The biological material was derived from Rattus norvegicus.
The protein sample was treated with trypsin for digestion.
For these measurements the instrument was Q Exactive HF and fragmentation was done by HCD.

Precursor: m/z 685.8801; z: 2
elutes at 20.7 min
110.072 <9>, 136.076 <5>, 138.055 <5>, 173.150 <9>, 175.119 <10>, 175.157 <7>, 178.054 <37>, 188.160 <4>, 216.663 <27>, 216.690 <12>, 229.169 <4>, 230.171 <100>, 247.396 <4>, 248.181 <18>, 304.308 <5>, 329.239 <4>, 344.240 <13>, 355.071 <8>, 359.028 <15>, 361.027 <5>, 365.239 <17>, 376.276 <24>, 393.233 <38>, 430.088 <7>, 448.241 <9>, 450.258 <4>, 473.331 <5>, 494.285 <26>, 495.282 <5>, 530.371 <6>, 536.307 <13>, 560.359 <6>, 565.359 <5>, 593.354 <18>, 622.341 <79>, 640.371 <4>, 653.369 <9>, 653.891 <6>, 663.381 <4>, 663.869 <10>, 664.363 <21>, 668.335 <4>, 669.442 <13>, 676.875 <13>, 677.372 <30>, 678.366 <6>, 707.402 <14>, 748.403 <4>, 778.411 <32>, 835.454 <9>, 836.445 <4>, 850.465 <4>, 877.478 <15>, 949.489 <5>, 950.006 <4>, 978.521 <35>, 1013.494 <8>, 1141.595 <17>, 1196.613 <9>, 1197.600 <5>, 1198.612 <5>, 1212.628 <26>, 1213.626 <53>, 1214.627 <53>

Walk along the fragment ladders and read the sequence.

The neutral mass is 1369.746 Da for the 2+ precursor at m/z 685.8801.

y ions: C-terminus first, starting mass water plus a proton (19.018):
y1 376.276: +357.258 = K(+229.16)
y2 536.307: +160.031 = C(+57.02)
y3 664.363: +128.056 = Q
y4 778.411: +114.048 = N
y5 877.478: +99.067 = V
y6 978.521: +101.043 = T
Final y -> MH+: 392.23 = Y with the terminal +229.16

b ladder as read from the N-terminus, with a proton (1.007) as the base:
b1 393.233: +392.226 = Y with the terminal +229.16
b2 494.285: +101.052 = T
b3 593.354: +99.069 = V
b4 707.402: +114.048 = N
b5 835.454: +128.052 = Q
From the last b ion to the whole peptide (MH+ - H2O): 517.29 = a gap, perhaps C(+57.02) + K(+229.16)

(tmt)-YTVNQC(cam)K(tmt), calculated mass 1369.743 Da, is the peptide that was matched.

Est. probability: 99%
Peaks accounted for:
230.171: whole tag
393.233: b1+
978.521: y6+
778.411: y4+
677.372: prec-NH3++
494.285: b2+
376.276: y1+
664.363: y3+
593.354: b3+
365.239: a1+
877.478: y5+
707.402: b4+
536.307: y2+
676.875: prec-H2O++
835.454: b5+
136.076: Y immonium
565.359: a3+